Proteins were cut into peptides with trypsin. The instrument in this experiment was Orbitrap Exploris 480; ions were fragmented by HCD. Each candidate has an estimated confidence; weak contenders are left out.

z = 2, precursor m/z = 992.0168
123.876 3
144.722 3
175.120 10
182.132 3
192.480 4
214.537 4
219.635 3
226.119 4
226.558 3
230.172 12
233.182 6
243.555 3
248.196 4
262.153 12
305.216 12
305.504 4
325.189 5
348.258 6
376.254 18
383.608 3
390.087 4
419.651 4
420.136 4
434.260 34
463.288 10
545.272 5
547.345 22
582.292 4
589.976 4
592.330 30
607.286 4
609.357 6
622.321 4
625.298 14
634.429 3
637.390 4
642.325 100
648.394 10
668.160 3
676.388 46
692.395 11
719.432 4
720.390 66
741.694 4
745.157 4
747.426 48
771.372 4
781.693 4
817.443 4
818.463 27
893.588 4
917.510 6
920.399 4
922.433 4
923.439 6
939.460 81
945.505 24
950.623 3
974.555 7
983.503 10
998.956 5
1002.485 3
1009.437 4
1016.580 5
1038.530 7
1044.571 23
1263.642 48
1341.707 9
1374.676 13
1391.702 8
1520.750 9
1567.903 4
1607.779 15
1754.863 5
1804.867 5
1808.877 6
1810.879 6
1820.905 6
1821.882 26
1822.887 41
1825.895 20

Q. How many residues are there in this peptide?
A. It contains 16 residues.

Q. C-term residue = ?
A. Arginine (R)

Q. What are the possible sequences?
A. [TMTpro]-ASEQPQVPAEPGPESR
How sure: confident, 99%

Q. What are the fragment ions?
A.
  175.120 y1
  226.119 int(QP)
  262.153 y2
  305.216 cleaved tag
  325.189 int(PQV)
  348.258 a1
  376.254 b1
  463.288 b2
  545.272 y5
  592.330 b3
  622.321 int(PQVPAE)
  625.298 y6-NH3
  642.325 y6
  692.395 a4
  720.390 b4
  771.372 y7
  817.443 b5
  917.510 a6
  922.433 y9-NH3
  939.460 y9
  945.505 b6
  983.503 precursor-NH3++
  1016.580 a7
  1038.530 y10
  1044.571 b7
  1263.642 y12
  1341.707 b10
  1374.676 y13-NH3
  1391.702 y13
  1520.750 y14
  1607.779 y15

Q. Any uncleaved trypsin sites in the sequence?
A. None.

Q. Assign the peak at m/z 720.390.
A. Assignment for m/z 720.390: b4, i.e. the first 4 residues (ASEQ), charge 1+.

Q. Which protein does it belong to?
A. Semaphorin-6B (Sema6b, O54951), residues 759 to 774.

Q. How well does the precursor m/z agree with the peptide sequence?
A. m/z calculated: 992.0088. Resulting error: +8.1 ppm.